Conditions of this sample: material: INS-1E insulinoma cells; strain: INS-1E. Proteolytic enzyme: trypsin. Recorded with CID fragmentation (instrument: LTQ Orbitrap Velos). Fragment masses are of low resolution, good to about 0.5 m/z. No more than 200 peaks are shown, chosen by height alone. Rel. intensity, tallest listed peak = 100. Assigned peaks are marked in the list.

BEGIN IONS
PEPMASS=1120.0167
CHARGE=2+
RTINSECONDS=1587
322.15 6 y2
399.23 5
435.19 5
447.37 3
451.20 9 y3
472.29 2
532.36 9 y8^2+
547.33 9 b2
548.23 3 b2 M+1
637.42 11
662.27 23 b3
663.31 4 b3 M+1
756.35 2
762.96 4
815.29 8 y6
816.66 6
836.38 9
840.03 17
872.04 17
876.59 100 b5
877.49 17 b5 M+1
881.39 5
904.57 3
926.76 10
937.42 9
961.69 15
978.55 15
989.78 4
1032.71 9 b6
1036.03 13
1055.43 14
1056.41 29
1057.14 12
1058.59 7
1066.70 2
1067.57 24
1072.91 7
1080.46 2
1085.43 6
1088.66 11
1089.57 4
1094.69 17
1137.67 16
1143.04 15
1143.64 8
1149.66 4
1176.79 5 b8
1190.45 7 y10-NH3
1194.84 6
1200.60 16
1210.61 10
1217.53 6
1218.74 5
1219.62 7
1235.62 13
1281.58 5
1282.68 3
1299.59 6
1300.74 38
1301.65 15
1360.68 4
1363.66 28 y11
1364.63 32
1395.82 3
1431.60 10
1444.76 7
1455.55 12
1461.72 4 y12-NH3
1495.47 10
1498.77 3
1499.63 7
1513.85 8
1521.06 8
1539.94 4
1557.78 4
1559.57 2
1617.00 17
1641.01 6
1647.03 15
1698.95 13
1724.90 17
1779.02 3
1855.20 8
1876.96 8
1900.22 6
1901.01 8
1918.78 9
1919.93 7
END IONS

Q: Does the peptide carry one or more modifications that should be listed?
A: Yes: an iTRAQ 8-plex tag on the N-terminus, oxidation on M10 and oxidation on M15.

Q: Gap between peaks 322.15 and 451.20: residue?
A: The separation is 129.05, consistent with glutamate (E) at residue mass 129.04.

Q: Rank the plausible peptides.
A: [iTRAQ8plex]-EIDVDRSGTM[Oxidation]NSYEM[Oxidation]R (98%)